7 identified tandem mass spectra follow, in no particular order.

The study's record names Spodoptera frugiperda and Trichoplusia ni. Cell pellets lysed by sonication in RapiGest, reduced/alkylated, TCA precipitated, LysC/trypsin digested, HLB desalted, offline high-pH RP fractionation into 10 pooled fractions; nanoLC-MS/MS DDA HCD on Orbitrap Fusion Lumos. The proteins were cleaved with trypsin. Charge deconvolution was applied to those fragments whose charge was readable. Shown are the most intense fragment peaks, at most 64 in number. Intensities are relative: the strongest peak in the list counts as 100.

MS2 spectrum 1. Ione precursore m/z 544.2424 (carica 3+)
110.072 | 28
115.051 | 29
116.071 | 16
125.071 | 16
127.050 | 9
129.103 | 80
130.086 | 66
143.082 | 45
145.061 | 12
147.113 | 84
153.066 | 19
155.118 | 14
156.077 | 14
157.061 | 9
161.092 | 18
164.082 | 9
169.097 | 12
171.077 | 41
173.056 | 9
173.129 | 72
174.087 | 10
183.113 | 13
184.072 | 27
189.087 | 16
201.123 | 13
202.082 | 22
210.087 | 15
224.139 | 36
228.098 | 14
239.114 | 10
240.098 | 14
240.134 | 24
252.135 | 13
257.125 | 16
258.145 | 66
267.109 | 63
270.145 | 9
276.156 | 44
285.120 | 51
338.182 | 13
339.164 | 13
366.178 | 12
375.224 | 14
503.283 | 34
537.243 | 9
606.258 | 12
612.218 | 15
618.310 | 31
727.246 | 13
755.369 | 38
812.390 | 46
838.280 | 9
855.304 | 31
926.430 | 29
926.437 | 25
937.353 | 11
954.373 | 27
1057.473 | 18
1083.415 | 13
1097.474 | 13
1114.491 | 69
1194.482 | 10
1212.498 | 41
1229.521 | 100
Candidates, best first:
1. GGSTVN(deam)GMNGHDGAVEK, fairly confident
What each peak is:
1229.521 → y12
147.113 → y1
129.103 → y1-H2O
173.129 → internal TV-CO
1114.491 → y11
130.086 → y1-NH3
258.145 → y2-H2O
285.120 → b4-H2O
812.390 → y8
276.156 → y2
171.077 → internal ST-H2O
1212.498 → y12-NH3
755.369 → y7
503.283 → y5
618.310 → y6
115.051 → b2
926.430 → y9
110.072 → H immonium
184.072 → b3-H2O
202.082 → b3
1057.473 → y10
161.092 → internal ST-CO
189.087 → internal ST
375.224 → y3
201.123 → internal TV
1097.474 → y11-NH3
183.113 → internal TV-H2O
145.061 → internal GS
606.258 → y12-H2O++
174.087 → a3
173.056 → internal N(deam)G
127.050 → internal GS-H2O

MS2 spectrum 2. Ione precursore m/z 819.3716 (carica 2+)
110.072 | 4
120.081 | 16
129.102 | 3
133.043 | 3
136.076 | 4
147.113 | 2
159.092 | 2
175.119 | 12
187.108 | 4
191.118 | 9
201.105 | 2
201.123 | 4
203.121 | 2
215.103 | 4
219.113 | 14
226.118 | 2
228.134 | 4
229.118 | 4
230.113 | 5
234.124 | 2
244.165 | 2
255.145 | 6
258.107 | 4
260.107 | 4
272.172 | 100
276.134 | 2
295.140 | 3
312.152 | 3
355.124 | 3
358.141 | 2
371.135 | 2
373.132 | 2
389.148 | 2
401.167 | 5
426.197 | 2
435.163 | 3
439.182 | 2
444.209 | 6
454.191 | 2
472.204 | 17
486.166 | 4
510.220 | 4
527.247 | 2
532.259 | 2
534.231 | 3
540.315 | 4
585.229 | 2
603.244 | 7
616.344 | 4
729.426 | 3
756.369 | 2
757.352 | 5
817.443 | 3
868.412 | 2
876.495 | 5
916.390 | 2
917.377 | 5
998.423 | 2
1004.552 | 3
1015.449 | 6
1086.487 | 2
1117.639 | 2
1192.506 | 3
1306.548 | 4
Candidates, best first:
1. FAINFQC(cam)GPN(deam)TDPR, fairly confident
What each peak is:
272.172 → y2
120.081 → F immonium
219.113 → b2
175.119 → y1
191.118 → a2
255.145 → y2-NH3
757.352 → y7
917.377 → y8
1306.548 → y11
228.134 → internal IN
1192.506 → y10
133.043 → C(cam) immonium
276.134 → internal FQ
201.105 → b2-H2O

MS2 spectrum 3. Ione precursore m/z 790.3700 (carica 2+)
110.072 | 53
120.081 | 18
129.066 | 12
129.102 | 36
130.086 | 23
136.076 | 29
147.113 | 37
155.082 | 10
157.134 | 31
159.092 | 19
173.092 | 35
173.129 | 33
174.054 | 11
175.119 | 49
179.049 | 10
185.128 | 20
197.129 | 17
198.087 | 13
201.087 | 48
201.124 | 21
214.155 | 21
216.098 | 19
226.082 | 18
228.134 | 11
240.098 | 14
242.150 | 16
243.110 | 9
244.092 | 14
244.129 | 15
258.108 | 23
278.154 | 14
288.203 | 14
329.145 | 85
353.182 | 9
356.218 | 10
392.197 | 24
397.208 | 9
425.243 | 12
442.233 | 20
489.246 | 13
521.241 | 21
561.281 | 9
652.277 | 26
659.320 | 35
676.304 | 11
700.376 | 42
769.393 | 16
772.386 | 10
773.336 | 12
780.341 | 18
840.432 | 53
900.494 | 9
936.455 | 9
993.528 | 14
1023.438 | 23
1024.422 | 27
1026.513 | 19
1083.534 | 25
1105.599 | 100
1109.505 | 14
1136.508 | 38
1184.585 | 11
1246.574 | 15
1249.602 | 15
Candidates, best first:
1. AEQLLNEQMENMK with an M+2 precursor, confident
What each peak is:
329.145 → b3
201.087 → b2
1136.508 → y9
147.113 → y1
129.102 → y1-H2O
173.092 → a2
652.277 → y5
392.197 → y3
1023.438 → y8
130.086 → y1-NH3
521.241 → y4
442.233 → b4
780.341 → y6
1249.602 → y10
278.154 → y2

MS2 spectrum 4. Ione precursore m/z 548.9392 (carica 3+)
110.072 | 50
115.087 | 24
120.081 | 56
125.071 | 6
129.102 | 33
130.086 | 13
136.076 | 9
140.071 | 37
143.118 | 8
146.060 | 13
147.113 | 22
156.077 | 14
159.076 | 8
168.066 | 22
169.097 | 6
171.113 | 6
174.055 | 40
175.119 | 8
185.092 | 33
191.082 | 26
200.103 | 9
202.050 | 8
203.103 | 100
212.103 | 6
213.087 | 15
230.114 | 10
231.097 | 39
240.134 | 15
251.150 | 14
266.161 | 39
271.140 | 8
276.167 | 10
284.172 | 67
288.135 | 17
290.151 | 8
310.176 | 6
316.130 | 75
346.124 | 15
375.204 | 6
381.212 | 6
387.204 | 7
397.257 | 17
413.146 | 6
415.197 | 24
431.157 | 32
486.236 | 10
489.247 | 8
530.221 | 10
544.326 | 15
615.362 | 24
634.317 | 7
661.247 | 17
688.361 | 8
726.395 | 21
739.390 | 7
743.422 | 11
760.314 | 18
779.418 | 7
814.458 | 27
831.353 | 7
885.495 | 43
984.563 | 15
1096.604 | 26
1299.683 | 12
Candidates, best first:
1. TEDPW(diox)VAAQAFIHK, fairly confident
What each peak is:
203.103 → a2
316.130 → internal PW(diox)
284.172 → y2
120.081 → F immonium
110.072 → H immonium
885.495 → y8
231.097 → b2
266.161 → y2-H2O
129.102 → y1-H2O
431.157 → internal DPW(diox)
814.458 → y7
415.197 → internal PW(diox)V
615.362 → y5
147.113 → y1
726.395 → y6-NH3
760.314 → b6
661.247 → b5
288.135 → internal PW(diox)-CO
397.257 → y3
346.124 → b3
213.087 → b2-H2O
984.563 → y9
544.326 → y4
251.150 → internal IH
130.086 → y1-NH3
1299.683 → y11
743.422 → y6
486.236 → internal PW(diox)VA
200.103 → internal AQ
271.140 → internal AAQ
143.118 → internal VA-CO
831.353 → b7
171.113 → internal VA

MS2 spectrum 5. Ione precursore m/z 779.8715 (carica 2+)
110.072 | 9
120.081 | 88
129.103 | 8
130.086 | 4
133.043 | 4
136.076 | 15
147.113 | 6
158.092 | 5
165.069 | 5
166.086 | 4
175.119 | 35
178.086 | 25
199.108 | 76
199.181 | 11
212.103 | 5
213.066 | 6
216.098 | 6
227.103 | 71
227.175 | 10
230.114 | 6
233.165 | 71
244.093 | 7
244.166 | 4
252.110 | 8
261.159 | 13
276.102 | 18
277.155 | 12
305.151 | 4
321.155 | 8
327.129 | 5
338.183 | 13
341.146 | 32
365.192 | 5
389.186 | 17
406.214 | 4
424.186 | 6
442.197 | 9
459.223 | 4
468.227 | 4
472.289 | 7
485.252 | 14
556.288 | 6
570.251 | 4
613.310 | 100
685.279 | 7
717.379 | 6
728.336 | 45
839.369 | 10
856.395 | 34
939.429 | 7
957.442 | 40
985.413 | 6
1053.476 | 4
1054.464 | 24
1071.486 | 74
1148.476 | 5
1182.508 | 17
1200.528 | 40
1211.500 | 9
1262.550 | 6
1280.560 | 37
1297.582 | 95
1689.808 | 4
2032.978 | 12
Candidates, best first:
1. FLPENTQDGAFYR with an M+1 precursor, confident
What each peak is:
613.310 → y5
1297.582 → y11
120.081 → F immonium
199.108 → internal PE-CO
1071.486 → y9
227.103 → internal PE
233.165 → a2
728.336 → y6
957.442 → y8
1200.528 → y10
1280.560 → y11-NH3
175.119 → y1
856.395 → y7
341.146 → internal PEN
1054.464 → y9-NH3
1182.508 → y10-H2O
136.076 → Y immonium
485.252 → y3
338.183 → y2
261.159 → b2
839.369 → y7-NH3
442.197 → internal PENT
321.155 → y2-NH3
939.429 → y8-H2O
244.093 → internal EN
685.279 → internal PENTQD
230.114 → internal TQ
556.288 → y4
216.098 → internal NT
158.092 → y1-NH3
212.103 → internal TQ-H2O
1053.476 → y9-H2O
570.251 → internal PENTQ
468.227 → y3-NH3

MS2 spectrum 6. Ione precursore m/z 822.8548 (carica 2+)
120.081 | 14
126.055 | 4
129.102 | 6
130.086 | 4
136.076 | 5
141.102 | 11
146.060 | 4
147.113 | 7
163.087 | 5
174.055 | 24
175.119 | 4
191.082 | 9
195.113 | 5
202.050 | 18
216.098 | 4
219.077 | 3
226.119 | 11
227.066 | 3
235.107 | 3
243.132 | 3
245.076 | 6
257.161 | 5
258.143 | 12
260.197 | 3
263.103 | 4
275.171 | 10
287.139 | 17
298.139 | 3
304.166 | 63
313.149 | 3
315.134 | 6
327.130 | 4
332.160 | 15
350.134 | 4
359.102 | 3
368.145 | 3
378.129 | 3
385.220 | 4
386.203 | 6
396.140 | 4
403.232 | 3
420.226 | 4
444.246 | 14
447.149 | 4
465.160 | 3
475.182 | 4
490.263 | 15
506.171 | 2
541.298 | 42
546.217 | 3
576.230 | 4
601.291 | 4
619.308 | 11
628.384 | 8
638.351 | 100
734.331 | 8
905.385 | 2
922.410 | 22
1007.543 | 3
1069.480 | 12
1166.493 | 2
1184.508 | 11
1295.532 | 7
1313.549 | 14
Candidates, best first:
1. W(diox)IEDFTSDESQQK, fairly confident
What each peak is:
304.166 → a2
922.410 → y8
490.263 → y4
332.160 → b2
120.081 → F immonium
1313.549 → y11
258.143 → y2-NH3
1069.480 → y9
1184.508 → y10
619.308 → y5
275.171 → y2
191.082 → a1
734.331 → y6
147.113 → y1
1295.532 → y11-H2O
129.102 → y1-H2O
386.203 → y3-NH3
245.076 → internal ED
257.161 → y2-H2O
216.098 → internal SQ
385.220 → y3-H2O
130.086 → y1-NH3
576.230 → b4
601.291 → y5-H2O
263.103 → internal DF
235.107 → internal DF-CO
403.232 → y3
227.066 → internal ED-H2O
243.132 → internal IE
905.385 → y8-NH3
1166.493 → y10-H2O

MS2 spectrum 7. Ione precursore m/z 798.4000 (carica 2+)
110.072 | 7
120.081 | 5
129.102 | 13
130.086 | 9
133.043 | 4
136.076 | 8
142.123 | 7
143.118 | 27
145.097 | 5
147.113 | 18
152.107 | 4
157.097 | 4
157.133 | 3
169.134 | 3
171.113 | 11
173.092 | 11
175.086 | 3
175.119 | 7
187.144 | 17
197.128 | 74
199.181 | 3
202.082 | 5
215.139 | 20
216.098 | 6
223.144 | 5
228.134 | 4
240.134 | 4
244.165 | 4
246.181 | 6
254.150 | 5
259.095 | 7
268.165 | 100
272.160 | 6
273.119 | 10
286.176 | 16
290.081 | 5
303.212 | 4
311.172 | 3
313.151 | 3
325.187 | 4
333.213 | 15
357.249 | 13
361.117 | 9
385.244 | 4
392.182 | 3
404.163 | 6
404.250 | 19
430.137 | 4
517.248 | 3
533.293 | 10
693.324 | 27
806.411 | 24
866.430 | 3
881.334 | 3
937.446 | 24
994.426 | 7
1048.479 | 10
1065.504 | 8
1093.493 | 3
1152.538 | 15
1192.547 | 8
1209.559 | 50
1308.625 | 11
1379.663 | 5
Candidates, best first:
1. LTAVGSQMLC(cam)EASVK with an M+2 precursor, fairly confident
What each peak is:
268.165 → b3-H2O
197.128 → b2-H2O
1209.559 → y11
693.324 → y6
143.118 → internal AV-CO
937.446 → y8
806.411 → y7
215.139 → b2
404.250 → y4
147.113 → y1
187.144 → a2
286.176 → b3
333.213 → y3
1152.538 → y10
129.102 → y1-H2O
357.249 → a4
171.113 → internal AV
173.092 → internal TA
1308.625 → y12
273.119 → internal GSQ
533.293 → y5
1048.479 → y9-NH3
361.117 → internal C(cam)EA
130.086 → y1-NH3
1065.504 → y9
246.181 → y2
272.160 → internal TAV
216.098 → internal SQ
290.081 → internal C(cam)E
254.150 → internal TAV-H2O
145.097 → internal TA-CO
1379.663 → y13
228.134 → internal AVG
385.244 → b4
133.043 → C(cam) immonium
157.097 → internal VG